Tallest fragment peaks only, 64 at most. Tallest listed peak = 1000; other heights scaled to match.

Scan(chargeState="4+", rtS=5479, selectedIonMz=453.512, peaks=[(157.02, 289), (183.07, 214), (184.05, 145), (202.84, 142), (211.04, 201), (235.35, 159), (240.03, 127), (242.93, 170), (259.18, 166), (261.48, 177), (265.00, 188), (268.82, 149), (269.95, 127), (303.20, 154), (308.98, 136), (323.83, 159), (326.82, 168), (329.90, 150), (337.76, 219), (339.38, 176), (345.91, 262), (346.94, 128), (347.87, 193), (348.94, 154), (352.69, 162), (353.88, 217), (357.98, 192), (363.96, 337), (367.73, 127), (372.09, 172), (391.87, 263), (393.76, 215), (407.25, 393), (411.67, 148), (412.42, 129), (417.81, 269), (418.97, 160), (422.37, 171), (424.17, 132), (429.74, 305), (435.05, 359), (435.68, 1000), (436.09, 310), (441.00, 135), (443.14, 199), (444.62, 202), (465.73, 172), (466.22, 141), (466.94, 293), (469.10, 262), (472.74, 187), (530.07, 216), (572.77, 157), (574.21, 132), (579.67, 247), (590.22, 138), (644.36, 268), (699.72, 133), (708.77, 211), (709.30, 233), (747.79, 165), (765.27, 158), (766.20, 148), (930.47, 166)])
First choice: AIPLEEVESAKEIVKR (0.99)
PTMs: none; Elemental formula: C80H139N21O26; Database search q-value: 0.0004; Protein match: Glutamate synthase [NADPH] large chain (gltB1, Q0K672); Residues: 899-914; Species: Cupriavidus necator; Precursor neutral mass: 1810.019 Da; Order not fixed by the main ion series: A1-E8, S9-V14, K15-R16
Ions assigned:
  157.02 y1-H2O or a2
  303.20 y2
  465.73 y8²⁺
  644.36 y5 or y11²⁺
  930.47 y8

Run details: Material from Cupriavidus necator H16 was analysed. Experimental condition: strain: H16 (ATCC 17699); material: cell pellet; medium: defined minimal medium DSM 55 modified. The protease here was trypsin. Recorded on Orbitrap Fusion Lumos. Fragment masses are of low resolution, good to about 0.5 m/z.